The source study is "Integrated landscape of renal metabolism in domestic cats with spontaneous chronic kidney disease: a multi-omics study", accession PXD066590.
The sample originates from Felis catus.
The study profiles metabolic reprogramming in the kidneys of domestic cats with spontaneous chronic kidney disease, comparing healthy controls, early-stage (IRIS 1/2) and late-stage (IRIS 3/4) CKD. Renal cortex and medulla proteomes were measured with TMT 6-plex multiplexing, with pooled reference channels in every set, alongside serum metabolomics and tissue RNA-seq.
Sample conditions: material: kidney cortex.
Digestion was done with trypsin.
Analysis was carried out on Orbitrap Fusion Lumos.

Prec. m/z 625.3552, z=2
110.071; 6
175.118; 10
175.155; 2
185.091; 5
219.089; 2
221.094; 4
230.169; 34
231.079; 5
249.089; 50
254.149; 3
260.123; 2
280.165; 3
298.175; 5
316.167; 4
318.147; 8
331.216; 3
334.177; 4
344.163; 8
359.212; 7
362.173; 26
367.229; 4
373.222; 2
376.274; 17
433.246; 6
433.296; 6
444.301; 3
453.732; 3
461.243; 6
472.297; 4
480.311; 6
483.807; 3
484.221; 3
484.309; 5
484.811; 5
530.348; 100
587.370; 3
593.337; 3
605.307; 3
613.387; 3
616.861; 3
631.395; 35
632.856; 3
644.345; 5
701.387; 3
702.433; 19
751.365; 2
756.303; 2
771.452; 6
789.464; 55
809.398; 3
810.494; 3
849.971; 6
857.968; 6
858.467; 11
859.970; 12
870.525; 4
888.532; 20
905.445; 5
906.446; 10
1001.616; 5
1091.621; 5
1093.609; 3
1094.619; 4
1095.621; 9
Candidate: M[Oxidation]TLVSATPGK[TMT6plex] (99%)
PTMs: oxidation on M1 and a TMT 6/10/11-plex tag on K10
Molecular formula: C51[13C]4H97N12[15N]O17S
Explained intensity: 69%
From protein: Thioesterase domain-containing protein (ACOT13, A0ABI7ZDU6)
Position in protein: 28-37
Taxon: Felis catus
Fragment matches:
110.071; 6 "unassigned"
175.118; 10 "unassigned"
175.155; 2 "unassigned"
185.091; 5 "b(2)-CH4SO"
219.089; 2 "unassigned"
221.094; 4 "a(2)"
230.169; 34 "intact tag"
231.079; 5 "b(2)-H2O"
249.089; 50 "b(2)"
254.149; 3 "unassigned"
260.123; 2 "internal SAT"
280.165; 3 "unassigned"
298.175; 5 "b(3)-CH4SO"
316.167; 4 "unassigned"
318.147; 8 "unassigned"
331.216; 3 "unassigned"
334.177; 4 "a(3)"
344.163; 8 "b(3)-H2O"
359.212; 7 "unassigned"
362.173; 26 "b(3)"
367.229; 4 "unassigned"
373.222; 2 "unassigned"
376.274; 17 "y(1)"
433.246; 6 "a(4)"
433.296; 6 "y(2)"
444.301; 3 "unassigned"
453.732; 3 "unassigned"
461.243; 6 "b(4)"
472.297; 4 "unassigned"
480.311; 6 "unassigned"
483.807; 3 "unassigned"
484.221; 3 "unassigned"
484.309; 5 "unassigned"
484.811; 5 "unassigned"
530.348; 100 "y(3)"
587.370; 3 "unassigned"
593.337; 3 "unassigned"
605.307; 3 "unassigned"
613.387; 3 "y(4)-H2O"
616.861; 3 "unassigned"
631.395; 35 "y(4)"
632.856; 3 "unassigned"
644.345; 5 "unassigned"
701.387; 3 "unassigned"
702.433; 19 "y(5)"
751.365; 2 "unassigned"
756.303; 2 "unassigned"
771.452; 6 "y(6)-H2O"
789.464; 55 "y(6)"
809.398; 3 "unassigned"
810.494; 3 "unassigned"
849.971; 6 "unassigned"
857.968; 6 "unassigned"
858.467; 11 "unassigned"
859.970; 12 "unassigned"
870.525; 4 "y(7)-H2O"
888.532; 20 "y(7)"
905.445; 5 "unassigned"
906.446; 10 "unassigned"
1001.616; 5 "y(8)"
1091.621; 5 "unassigned"
1093.609; 3 "unassigned"
1094.619; 4 "unassigned"
1095.621; 9 "unassigned"